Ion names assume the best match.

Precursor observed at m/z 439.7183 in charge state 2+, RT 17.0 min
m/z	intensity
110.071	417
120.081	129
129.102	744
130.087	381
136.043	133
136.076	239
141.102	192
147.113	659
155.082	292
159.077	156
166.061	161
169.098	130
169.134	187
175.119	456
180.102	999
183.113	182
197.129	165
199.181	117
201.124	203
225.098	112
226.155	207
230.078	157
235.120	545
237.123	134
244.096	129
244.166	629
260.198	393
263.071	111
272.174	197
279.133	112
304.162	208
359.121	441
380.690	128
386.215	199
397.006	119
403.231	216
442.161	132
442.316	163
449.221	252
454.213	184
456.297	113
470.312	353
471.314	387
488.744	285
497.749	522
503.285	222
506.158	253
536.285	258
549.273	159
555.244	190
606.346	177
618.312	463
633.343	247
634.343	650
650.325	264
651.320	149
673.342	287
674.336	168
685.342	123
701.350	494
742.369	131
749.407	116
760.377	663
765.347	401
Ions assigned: y1 147.11; y2 260.20; y4 503.29; y5 618.31; y6 765.35; y1-H2O 129.10; y1-NH3 130.09; y6-CH4SO 701.35; b2-CH4SO 197.13; b5-CH4SO 555.24
Ranked matches:
1. LM[Oxidation]DNEIK [fairly confident]
Calculated monoisotopic mass: 877.4215 Da; Error: +0.6 ppm; Matched intensity: 23%; Backbone bonds with an ion: 5 of 6; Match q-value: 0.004; Organism: Drosophila melanogaster; Measured neutral mass: 877.422 Da

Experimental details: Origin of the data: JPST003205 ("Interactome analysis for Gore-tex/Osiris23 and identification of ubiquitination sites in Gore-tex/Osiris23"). The material is from Drosophila melanogaster. Conditions of this sample: strain: Schneider 2 (S2) cells; material: cultured cells; medium: Sf-900II serum-free medium. Digestion enzyme: trypsin.